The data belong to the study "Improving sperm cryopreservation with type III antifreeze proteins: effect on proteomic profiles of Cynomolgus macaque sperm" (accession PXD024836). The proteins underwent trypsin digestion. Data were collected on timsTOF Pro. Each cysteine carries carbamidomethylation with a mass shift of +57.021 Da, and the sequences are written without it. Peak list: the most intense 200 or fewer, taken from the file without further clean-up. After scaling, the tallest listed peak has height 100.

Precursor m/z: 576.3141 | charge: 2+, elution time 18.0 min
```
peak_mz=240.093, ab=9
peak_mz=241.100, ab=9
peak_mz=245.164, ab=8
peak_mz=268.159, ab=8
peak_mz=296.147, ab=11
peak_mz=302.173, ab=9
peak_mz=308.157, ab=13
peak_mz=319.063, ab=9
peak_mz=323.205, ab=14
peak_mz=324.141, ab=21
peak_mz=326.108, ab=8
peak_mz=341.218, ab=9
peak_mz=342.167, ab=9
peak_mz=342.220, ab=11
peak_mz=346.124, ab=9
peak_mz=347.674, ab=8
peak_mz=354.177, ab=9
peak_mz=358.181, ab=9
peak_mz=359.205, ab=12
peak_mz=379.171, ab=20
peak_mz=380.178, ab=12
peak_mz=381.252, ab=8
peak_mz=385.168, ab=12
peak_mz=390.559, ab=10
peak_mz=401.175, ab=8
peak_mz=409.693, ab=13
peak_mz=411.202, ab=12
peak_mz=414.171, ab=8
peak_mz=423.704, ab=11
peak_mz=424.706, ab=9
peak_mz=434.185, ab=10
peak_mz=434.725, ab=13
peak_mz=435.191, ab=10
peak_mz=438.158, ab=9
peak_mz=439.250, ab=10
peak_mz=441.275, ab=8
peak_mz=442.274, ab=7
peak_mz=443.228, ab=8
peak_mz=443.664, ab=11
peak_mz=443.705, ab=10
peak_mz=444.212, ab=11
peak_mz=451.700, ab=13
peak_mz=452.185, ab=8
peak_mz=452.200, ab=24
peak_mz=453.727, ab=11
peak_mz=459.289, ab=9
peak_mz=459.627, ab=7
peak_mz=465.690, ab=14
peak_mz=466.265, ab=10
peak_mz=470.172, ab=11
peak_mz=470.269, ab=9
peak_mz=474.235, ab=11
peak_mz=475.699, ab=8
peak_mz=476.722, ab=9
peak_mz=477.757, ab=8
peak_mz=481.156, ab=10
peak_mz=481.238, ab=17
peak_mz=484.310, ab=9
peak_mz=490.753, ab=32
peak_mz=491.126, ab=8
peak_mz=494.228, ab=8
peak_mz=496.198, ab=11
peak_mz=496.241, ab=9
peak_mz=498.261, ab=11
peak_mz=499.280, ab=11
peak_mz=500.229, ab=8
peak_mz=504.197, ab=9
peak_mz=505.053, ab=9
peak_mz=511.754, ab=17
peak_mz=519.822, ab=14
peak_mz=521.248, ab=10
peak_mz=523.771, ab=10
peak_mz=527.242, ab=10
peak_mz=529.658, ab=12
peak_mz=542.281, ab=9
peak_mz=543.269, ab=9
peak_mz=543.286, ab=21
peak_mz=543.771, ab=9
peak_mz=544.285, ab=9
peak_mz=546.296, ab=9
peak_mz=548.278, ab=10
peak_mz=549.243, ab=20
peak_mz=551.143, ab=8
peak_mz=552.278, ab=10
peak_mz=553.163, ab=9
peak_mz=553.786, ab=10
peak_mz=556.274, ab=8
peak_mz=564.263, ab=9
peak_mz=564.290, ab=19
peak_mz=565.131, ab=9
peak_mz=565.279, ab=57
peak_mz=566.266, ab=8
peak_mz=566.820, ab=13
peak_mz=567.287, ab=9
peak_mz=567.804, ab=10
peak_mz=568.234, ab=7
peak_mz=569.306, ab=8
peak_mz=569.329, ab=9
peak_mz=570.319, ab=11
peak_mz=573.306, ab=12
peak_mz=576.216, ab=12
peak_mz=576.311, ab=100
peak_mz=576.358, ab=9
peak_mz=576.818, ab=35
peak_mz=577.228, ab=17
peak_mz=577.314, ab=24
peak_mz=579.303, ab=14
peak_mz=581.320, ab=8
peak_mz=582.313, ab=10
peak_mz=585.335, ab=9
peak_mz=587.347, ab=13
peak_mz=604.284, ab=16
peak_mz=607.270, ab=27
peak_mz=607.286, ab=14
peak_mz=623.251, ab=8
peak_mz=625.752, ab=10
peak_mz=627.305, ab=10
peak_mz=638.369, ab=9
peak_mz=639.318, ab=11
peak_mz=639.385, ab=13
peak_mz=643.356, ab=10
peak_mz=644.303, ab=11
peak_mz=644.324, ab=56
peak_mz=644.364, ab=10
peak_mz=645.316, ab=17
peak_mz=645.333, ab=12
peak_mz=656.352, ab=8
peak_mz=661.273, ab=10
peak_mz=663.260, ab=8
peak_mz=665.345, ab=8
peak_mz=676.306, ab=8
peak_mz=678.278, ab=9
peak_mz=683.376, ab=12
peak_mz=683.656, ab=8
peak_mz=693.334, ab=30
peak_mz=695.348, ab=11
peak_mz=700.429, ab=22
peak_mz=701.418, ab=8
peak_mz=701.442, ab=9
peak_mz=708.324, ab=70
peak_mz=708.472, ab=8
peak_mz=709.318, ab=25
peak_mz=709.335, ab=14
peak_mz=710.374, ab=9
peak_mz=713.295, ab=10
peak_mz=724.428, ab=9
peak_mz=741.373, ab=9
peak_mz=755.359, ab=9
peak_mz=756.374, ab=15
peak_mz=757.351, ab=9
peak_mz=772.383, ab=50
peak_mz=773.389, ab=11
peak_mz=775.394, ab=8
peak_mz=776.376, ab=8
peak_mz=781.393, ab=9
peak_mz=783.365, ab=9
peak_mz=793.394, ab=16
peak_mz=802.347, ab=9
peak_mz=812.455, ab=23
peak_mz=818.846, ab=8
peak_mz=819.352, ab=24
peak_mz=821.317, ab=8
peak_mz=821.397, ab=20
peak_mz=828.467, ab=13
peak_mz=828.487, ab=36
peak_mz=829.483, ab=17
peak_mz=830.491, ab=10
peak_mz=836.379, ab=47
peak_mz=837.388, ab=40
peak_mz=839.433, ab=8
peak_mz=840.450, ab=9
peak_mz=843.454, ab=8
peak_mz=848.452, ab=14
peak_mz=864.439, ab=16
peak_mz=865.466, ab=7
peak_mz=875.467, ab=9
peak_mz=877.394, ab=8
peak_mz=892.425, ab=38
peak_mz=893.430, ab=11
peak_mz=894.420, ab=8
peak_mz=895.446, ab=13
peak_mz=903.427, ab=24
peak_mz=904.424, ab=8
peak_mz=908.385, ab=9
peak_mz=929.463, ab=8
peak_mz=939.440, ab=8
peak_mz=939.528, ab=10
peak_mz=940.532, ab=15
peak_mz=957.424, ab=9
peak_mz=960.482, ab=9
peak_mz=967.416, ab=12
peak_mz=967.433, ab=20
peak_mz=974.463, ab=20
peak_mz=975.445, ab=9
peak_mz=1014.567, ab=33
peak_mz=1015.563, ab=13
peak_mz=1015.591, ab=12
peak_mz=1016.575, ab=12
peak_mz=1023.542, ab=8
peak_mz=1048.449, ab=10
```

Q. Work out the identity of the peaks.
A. 459.29 -> y4, 587.35 -> y5, 700.43 -> y6, 828.49 -> y7, 1014.57 -> y8, 324.14 -> b2, 452.20 -> b3, 565.28 -> b4, 693.33 -> b5, 821.40 -> b6, 411.20 -> b6(2+), 892.43 -> b7, 441.28 -> y4-H2O, 570.32 -> y5-NH3, 499.28 -> y8-NH3(2+), 434.19 -> b3-H2O, 676.31 -> b5-NH3, 296.15 -> a2, 665.35 -> a5, 864.44 -> a7, 567.80 -> parent-NH3(2+), 576.31 -> parent(2+), 498.26 -> QIQQ internal, 576.82 -> parent(2+) 13C, 577.31 -> parent(2+) 13C2, 829.48 -> y7 13C, 830.49 -> y7 13C2, 893.43 -> b7 13C, 1015.56 -> y8 13C, 1016.58 -> y8 13C2

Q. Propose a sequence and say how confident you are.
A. HWQIQQALK [99%]

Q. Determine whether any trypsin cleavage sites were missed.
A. No missed sites.

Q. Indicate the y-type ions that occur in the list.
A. y4, y5, y6, y7 and y8.